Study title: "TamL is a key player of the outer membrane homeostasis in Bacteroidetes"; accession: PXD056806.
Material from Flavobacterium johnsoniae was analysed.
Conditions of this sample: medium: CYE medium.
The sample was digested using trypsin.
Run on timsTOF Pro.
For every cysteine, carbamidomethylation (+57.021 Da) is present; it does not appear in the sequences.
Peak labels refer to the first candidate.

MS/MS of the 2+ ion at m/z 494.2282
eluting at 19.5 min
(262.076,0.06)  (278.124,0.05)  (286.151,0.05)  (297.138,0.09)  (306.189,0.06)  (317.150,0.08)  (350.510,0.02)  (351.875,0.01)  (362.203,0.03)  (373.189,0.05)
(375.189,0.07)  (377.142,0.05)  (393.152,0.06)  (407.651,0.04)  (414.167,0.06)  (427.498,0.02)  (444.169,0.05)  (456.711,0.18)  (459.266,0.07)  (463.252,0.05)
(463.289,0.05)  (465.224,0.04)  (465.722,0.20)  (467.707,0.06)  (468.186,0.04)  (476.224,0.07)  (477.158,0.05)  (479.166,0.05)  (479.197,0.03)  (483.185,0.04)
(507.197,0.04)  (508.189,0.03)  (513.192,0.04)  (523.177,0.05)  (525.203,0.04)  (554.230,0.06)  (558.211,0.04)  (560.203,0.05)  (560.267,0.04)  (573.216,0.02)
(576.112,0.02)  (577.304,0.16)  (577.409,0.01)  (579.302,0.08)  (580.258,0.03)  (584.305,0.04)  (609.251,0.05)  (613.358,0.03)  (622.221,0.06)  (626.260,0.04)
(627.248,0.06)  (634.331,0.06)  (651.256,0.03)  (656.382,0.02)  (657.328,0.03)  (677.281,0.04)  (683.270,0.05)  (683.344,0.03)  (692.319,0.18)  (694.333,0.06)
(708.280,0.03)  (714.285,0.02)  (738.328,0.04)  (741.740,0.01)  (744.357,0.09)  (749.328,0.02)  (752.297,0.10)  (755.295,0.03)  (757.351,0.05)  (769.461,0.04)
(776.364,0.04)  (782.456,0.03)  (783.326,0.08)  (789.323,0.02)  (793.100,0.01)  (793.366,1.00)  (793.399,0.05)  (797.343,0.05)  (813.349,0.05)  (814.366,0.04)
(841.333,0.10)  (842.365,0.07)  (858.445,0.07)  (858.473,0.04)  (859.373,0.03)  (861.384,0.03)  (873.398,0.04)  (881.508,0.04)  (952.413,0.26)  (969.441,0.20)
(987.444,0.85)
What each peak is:
y4: 362.203
y5 +T: 463.252
y6 +N: 577.304
y7 +D: 692.319
y8 +T: 793.366
y9 2+ +H: 465.722
b5: 525.203
b6 +T: 626.260
b7 +G: 683.270
b9 +SA: 841.333
y6-NH3: 560.267
y9-H2O 2+: 456.711
b3-H2O: 278.124
b4-H2O: 393.152
b5-H2O: 507.197
b8-H2O: 752.297
b8-NH3 2+: 377.142
a9: 813.349
precursor: 987.444
HTDN internal: 468.186
Candidate: GHTDNTGSAK (confidence 99%)
Modifications: none; Matched intensity: 48%; Cleavages seen: 8 of 9; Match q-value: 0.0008; Protein: Thrombospondin type 3 repeat-containing protein (SAMN05444388_109118, A0A1M5S404); Measured neutral mass: 986.442 Da